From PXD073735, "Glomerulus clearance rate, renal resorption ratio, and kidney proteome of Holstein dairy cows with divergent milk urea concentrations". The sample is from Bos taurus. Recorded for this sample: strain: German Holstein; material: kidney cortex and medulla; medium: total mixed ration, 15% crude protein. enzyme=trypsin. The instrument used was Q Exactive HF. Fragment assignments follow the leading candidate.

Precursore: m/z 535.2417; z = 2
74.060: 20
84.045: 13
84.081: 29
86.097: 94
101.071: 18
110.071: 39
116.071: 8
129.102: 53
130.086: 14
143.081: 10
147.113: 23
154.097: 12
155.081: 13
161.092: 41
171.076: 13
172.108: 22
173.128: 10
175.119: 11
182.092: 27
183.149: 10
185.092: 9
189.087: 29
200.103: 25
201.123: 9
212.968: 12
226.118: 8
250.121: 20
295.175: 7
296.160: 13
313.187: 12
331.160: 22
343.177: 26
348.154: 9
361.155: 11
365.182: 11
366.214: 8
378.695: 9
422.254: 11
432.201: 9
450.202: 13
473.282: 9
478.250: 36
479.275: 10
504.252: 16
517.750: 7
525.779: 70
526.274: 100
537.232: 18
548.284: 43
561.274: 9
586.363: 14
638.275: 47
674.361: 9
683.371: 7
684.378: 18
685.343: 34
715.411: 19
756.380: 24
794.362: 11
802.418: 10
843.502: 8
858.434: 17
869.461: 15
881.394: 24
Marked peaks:
147.113	y(1)
365.182	y(2)
537.232	y(4)
638.275	y(5)
794.362	y(7)
881.394	y(8)
189.087	b(2)
432.201	b(5)
129.102	y(1)-H2O
130.086	y(1)-NH3
348.154	y(2)-NH3
171.076	b(2)-H2O
74.060	a(1)
161.092	a(2)
331.160	internal SSGV
84.081	imm K-NH3
Putative IDs:
1) TSSGVTGDW[+31.9898]K: 90%
Modified residues: dioxidation on W9
Monoisotopic mass: 1068.4724 Da
Precursor error: -3.3 ppm
Intensity explained: 28%
Cleavages seen: 6 of 9
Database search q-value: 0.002
Source protein: NADH-ubiquinone oxidoreductase 75 kDa subunit, mitochondrial (NDUFS1, P15690)
Residues: 502-511
Order not fixed by the main ion series: T1-S2, G4-V5, G7-D8